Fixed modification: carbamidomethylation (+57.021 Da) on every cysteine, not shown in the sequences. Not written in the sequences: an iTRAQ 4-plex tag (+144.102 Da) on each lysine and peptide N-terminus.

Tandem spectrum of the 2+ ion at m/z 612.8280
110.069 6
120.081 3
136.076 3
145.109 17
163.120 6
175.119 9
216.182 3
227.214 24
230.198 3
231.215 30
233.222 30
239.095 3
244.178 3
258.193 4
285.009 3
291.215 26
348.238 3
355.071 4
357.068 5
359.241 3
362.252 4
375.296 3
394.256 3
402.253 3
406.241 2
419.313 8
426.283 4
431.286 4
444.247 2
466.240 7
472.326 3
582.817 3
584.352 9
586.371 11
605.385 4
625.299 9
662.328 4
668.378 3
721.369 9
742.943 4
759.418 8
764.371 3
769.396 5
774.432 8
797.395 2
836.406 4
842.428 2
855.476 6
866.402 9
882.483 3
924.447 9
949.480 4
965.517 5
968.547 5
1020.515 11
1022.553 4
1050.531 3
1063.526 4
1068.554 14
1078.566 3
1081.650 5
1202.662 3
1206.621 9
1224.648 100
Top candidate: unassigned
Observed mass: 1223.641 Da

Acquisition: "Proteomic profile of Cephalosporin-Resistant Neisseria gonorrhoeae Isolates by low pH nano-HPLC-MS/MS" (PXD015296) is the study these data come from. This one is from Neisseria gonorrhoeae. Sample details: material: cells; medium: GC agar; time: 20 h growth; extract: whole-cell lysate, tryptic peptides; itraq channels: reference strain ATCC 49226 (114) and three cephalosporin-resistant clinical isolates (115, 116, 117). The peptides come from proteins digested with trypsin. Data were collected on Q Exactive.